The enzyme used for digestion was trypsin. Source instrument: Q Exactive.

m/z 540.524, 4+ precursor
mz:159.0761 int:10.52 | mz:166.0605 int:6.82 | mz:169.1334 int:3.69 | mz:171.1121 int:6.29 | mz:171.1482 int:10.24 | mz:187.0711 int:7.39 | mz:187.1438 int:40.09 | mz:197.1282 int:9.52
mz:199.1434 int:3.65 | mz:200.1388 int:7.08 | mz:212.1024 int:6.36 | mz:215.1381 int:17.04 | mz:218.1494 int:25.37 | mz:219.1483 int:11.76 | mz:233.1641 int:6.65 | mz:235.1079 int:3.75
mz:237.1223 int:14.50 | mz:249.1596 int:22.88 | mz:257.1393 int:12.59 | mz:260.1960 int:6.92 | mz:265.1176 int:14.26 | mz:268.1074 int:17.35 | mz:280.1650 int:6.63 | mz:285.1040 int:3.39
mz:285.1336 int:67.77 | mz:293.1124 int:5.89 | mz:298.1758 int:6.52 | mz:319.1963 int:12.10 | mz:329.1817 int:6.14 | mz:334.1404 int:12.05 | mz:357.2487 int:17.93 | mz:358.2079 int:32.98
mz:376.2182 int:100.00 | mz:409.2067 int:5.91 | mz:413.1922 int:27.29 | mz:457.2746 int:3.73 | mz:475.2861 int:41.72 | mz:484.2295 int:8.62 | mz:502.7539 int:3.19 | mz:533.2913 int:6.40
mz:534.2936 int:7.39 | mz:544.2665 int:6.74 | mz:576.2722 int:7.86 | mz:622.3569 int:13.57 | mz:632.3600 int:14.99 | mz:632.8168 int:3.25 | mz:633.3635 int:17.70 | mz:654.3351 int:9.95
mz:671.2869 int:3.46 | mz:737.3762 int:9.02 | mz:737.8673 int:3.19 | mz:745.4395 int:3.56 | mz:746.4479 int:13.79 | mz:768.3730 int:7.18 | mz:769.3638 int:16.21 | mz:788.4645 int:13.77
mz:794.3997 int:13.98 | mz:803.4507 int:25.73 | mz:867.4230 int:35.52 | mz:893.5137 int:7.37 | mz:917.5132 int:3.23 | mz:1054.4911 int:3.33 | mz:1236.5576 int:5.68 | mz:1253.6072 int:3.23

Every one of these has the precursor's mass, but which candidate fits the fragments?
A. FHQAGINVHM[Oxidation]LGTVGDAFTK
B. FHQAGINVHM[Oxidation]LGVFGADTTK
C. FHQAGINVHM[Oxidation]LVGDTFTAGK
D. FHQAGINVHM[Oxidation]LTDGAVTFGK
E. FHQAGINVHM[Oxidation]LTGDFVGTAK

E fits best.

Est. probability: 0.99
Fragment matches:
y2: 218.1494
y3: 319.1963
y4: 376.2182
y5: 475.2861
y6: 622.3569
y7: 737.3762
y8: 794.3997
b2: 285.1336
b3: 413.1922
b4: 484.2295
b6: 654.3351
b7: 768.3730
b9^2+: 502.7539
b10^2+: 576.2722
b11^2+: 632.8168
b14^2+: 769.3638
y2-H2O: 200.1388
y4-H2O: 358.2079
y5-H2O: 457.2746
a2: 257.1393
internal TG: 159.0761
internal GI: 171.1121
internal LT-CO: 187.1438
internal LT-H2O: 197.1282
internal LT: 215.1381
internal VGTA: 329.1817
Likely also present: DAFIVLDSAK, 2+, precursor 539.79. Ions: b2 187.0711, b3 334.1404, y5 533.2913, y6 632.3600, y7 745.4395